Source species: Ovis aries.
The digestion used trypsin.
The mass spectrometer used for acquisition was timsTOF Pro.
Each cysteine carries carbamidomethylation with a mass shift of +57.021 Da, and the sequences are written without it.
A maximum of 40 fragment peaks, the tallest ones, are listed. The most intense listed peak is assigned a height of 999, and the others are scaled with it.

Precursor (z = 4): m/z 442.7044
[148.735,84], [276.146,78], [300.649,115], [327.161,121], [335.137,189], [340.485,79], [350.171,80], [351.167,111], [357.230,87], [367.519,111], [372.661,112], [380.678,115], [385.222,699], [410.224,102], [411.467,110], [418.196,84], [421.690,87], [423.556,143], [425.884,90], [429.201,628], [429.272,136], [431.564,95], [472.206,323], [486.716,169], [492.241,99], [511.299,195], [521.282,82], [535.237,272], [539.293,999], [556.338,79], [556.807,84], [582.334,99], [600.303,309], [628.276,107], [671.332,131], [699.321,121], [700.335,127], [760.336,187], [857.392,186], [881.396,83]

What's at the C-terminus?
Arginine, R.

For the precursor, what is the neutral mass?
1766.788 Da; that is (m/z − 1.00728) times 4.

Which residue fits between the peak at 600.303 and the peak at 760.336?
The spacing comes out at 160.033. That corresponds to cysteine (C) with carbamidomethylation, residue mass 160.031.

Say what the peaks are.
539.29 (b5); 385.22 (b3); 429.20 (y6^2+); 472.21 (y3); 600.30 (y4); 535.24 (y8^2+); 511.30 (a5); 760.34 (y5); 857.39 (y6); 486.72 (y7^2+); 671.33 (a6); 699.32 (b6); 380.68 (y5^2+); 357.23 (a3); 521.28 (b5-H2O); 350.17 (b6^2+)

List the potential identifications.
RVEPGCPDPCKHCR
Certainty: very high, 99%

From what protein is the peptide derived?
Uncharacterized protein (A0AC11DIZ4), residues 65 to 78; the same sequence is also encoded elsewhere (other genes: 3).

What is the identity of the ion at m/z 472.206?
m/z 472.206, ion y3, the last 3 residues (HCR), charge 1+.

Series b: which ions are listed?
b3, b5 and b6.

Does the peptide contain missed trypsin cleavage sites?
n = 2; after R1 and K11.